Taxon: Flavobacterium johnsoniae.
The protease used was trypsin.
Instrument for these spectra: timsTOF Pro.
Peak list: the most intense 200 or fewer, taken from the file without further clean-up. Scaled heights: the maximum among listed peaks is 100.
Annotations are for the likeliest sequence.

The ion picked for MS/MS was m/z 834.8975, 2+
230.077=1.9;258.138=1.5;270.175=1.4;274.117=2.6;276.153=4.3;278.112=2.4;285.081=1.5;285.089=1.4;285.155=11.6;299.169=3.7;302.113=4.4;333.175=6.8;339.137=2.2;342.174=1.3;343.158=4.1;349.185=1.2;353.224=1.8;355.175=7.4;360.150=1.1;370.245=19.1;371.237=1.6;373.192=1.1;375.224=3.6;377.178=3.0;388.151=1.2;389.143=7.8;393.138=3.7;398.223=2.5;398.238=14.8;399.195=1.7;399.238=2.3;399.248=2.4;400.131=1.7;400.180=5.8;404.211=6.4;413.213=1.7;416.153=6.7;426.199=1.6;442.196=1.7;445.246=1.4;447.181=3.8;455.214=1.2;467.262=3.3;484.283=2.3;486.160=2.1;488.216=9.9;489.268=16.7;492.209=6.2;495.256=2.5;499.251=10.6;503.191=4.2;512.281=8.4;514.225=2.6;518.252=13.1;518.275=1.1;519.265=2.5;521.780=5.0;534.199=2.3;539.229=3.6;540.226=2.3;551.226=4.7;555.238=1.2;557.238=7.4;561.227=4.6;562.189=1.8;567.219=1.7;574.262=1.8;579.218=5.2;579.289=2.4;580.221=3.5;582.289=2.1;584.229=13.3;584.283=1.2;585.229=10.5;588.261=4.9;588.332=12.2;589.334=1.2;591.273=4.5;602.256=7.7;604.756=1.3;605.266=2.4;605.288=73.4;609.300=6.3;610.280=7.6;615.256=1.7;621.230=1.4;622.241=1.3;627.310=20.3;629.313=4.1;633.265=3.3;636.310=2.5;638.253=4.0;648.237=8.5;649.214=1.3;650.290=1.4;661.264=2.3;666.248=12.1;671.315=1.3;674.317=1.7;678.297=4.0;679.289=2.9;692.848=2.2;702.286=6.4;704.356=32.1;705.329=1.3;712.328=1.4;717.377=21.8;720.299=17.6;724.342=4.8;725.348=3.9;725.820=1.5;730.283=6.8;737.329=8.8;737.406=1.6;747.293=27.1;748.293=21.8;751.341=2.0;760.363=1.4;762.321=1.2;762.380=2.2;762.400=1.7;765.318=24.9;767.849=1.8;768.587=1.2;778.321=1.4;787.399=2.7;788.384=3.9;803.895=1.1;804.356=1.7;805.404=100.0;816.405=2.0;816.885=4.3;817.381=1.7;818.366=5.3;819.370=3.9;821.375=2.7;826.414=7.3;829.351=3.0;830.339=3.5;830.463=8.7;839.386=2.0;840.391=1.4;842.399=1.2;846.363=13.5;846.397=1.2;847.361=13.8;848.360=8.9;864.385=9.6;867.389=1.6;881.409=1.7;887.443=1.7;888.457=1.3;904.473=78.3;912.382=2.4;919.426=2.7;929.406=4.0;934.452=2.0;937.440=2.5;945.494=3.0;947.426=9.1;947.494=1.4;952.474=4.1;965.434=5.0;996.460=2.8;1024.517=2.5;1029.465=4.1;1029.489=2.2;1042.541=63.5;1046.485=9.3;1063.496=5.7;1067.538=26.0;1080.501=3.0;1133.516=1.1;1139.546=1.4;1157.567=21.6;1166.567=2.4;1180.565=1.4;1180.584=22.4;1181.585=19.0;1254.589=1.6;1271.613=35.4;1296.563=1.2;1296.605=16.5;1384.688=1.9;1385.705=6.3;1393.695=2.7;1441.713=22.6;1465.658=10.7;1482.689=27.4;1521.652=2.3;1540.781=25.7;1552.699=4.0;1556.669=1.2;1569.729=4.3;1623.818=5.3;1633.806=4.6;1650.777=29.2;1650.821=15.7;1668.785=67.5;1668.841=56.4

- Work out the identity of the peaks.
  333.175 is y3; 404.211 is y4; 518.252 is y5; 605.288 is y6; 704.356 is y7; 805.404 is y8; 904.473 is y9; 1067.538 is y10; 1296.605 is y12; 1482.689 is y13; 1569.729 is y14; 373.192 is b3; 488.216 is b4; 602.256 is b5; 765.318 is b6; 864.385 is b7; 965.434 is b8; 588.261 is y6-17; 787.399 is y8-18; 788.384 is y8-17; 887.443 is y9-17; 582.289 is y11-18^2; 1465.658 is y13-17; 1552.699 is y14-17; 355.175 is b3-18; 847.361 is b7-17; 947.426 is b8-18; 1046.485 is b9-18; 1133.516 is b10-18; 574.262 is a5; 737.329 is a6; 937.440 is a8; 1668.785 is parent; 389.143 is internal SWD; 393.138 is internal DNY; 416.153 is internal WDN; 492.209 is internal DNYV; 503.191 is internal SWDN; 579.218 is internal WDNY; 580.221 is internal WDNY 13C; 848.360 is b7-17 13C

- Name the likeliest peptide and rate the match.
  #1 VSWDNYVTVSNADAK (confidence 0.99)
Probably co-isolated: GAVGINDPDIEVNVEK, 2+, precursor 834.92. Ions: 276.153 is y2; 285.155 is b4; 375.224 is y3; 398.238 is b5; 489.268 is y4; 512.281 is b6; 588.332 is y5; 627.310 is b7; 717.377 is y6; 830.463 is y7; 839.386 is b9; 945.494 is y8; 952.474 is b10; 1042.541 is y9; 1157.567 is y10; 1180.584 is b12; 1271.613 is y11; 1384.688 is y12; 1393.695 is b14; 1441.713 is y13; 1540.781 is y14